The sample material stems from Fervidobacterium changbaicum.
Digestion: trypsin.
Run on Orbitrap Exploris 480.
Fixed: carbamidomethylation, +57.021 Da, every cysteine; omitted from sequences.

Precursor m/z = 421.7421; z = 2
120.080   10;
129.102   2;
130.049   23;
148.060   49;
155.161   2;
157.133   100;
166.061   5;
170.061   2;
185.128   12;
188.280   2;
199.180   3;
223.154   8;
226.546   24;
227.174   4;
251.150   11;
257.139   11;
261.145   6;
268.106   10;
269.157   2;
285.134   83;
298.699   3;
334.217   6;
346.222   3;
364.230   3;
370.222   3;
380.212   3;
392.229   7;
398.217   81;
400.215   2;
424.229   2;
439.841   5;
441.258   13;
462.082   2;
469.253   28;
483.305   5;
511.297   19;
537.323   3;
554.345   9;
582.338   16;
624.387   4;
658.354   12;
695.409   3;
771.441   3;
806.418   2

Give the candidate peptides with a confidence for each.
ALFHILE
Match confidence: confident

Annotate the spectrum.
120.080 imm. F | 130.049 y1-H2O | 148.060 y1 | 157.133 a2 | 185.128 b2 | 199.180 internal IL-CO | 223.154 internal HI-CO | 227.174 internal IL | 251.150 internal HI | 257.139 internal FH-CO | 261.145 y2 | 285.134 internal FH | 398.217 internal LFH | 441.258 a4 | 469.253 b4 | 554.345 a5 | 582.338 b5 | 658.354 y5 | 771.441 y6

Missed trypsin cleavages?
None were missed.

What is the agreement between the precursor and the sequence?
The mass error is -0.2 ppm, as the calculated m/z is 421.7422.

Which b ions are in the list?
b2, b4 and b5.